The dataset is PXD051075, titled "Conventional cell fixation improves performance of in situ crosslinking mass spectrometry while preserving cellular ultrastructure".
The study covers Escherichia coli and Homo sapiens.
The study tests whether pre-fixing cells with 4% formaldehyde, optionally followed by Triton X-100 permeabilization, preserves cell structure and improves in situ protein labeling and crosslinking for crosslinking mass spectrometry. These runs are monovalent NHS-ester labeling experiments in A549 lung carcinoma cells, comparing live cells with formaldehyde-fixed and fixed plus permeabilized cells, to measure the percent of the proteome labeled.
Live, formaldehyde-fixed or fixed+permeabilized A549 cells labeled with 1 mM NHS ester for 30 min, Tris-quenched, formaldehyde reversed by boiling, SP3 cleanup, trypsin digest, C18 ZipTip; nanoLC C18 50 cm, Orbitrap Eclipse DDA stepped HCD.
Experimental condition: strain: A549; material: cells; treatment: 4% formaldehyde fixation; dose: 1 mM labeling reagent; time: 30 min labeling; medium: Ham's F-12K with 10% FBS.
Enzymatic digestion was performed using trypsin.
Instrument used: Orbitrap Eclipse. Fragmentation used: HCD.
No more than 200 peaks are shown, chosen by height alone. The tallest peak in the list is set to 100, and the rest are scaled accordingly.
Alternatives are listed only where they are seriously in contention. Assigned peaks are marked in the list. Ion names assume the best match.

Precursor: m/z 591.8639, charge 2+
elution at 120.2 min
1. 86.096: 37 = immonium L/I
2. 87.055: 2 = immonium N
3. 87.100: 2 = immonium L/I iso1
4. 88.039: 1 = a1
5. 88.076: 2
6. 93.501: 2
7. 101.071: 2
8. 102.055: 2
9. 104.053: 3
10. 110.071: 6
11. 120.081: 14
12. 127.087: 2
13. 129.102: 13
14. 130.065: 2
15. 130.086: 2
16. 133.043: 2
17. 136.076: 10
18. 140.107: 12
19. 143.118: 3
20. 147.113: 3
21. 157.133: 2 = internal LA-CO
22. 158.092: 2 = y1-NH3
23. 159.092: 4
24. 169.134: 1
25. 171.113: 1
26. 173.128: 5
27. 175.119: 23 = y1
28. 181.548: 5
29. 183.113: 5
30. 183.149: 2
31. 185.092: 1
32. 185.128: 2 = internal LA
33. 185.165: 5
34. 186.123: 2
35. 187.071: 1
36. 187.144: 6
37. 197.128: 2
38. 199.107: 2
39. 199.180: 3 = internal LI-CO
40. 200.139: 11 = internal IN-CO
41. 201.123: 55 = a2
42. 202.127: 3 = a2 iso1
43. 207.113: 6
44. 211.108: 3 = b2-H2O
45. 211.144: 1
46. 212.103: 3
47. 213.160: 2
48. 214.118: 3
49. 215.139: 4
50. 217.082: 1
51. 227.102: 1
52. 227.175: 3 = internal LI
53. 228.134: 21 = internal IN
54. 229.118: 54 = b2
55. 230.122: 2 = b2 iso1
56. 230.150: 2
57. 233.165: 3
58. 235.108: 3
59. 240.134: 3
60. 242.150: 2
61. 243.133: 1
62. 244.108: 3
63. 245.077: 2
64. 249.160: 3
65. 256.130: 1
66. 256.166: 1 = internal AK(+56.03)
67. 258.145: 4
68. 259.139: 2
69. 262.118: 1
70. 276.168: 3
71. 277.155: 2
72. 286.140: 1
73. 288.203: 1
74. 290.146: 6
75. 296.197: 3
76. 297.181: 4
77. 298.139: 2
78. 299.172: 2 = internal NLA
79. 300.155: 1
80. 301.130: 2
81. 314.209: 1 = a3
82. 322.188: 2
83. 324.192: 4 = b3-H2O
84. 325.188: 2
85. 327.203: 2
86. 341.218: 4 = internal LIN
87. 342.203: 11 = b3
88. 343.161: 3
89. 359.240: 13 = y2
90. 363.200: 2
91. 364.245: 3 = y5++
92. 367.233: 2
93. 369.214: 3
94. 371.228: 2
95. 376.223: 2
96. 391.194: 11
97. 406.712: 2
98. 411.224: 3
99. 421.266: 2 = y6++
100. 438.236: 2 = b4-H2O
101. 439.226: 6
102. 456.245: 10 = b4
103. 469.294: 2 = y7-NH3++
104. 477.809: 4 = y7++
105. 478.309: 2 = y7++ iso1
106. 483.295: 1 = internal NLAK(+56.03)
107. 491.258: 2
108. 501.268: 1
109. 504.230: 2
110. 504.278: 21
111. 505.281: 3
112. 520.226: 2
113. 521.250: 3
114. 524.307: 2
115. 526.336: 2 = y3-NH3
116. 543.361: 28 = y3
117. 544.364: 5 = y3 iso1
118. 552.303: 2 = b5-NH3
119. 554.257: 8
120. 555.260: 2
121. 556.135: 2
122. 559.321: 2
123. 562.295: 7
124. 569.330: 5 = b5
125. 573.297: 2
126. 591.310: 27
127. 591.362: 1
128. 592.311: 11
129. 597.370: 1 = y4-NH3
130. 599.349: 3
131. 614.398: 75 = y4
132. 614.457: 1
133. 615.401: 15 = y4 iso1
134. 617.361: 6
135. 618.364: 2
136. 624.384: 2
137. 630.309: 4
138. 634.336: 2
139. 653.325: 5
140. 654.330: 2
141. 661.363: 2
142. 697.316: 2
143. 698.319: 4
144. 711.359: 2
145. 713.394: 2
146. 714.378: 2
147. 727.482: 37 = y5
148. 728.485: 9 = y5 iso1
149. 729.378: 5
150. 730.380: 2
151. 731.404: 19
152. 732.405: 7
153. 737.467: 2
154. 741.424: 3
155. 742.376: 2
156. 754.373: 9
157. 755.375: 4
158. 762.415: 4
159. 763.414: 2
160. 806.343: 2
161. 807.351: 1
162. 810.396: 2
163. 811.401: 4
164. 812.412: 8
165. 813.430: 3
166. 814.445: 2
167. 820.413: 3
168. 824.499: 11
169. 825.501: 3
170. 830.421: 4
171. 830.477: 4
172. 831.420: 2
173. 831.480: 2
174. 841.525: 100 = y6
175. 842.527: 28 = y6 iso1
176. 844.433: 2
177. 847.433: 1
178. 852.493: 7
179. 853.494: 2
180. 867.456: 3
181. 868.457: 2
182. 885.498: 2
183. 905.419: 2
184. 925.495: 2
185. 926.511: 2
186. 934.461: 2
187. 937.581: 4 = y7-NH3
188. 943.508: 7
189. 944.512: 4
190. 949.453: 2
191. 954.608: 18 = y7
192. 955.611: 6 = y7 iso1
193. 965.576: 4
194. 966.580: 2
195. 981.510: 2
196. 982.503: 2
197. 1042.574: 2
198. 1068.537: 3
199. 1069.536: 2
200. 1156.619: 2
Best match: DLINLAK(+56.03)K(+56.03)R
Match probability: 0.90
Molecular formula: C53H95N15O15
Mass error: +0.0 ppm
Matched intensity: 53%
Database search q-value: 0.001
Taxon: Homo sapiens
Neutral mass: 1181.713 Da